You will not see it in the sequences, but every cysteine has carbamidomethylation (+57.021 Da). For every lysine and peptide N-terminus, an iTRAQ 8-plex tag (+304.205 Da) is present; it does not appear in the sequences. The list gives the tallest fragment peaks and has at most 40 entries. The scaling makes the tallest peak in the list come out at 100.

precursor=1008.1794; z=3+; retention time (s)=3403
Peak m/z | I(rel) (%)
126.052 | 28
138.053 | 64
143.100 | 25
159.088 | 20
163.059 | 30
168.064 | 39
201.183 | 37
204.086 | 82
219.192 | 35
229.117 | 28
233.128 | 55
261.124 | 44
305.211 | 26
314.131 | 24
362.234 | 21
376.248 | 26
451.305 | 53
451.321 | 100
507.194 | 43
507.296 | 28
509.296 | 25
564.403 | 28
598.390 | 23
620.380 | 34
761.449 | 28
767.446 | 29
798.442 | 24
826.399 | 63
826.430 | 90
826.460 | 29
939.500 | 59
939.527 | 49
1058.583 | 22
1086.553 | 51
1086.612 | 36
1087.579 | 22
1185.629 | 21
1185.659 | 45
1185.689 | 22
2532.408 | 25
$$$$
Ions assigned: 362.234 is b1, 451.321 is y1, 507.194 is internal PYMD, 509.296 is b2, 598.390 is y2, 761.449 is y3, 826.430 is b5, 939.500 is b6, 1185.659 is b8
Top candidate: GFTSELFVPYMDPTDAWYFK - 90%
Chemical formula: C131[13C]14H204N28[15N]2O38S
Intensity explained: 28%
Backbone bonds with an ion: 8 of 19
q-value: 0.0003
Residues the ladder does not order: T3-E5, F7-V8, P9-W17

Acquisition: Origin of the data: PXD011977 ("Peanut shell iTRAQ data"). Sample origin: Arachis hypogaea. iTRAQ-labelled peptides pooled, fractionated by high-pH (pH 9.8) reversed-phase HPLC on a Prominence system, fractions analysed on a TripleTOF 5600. The proteins had been digested by trypsin. These spectra were measured on TripleTOF 5600.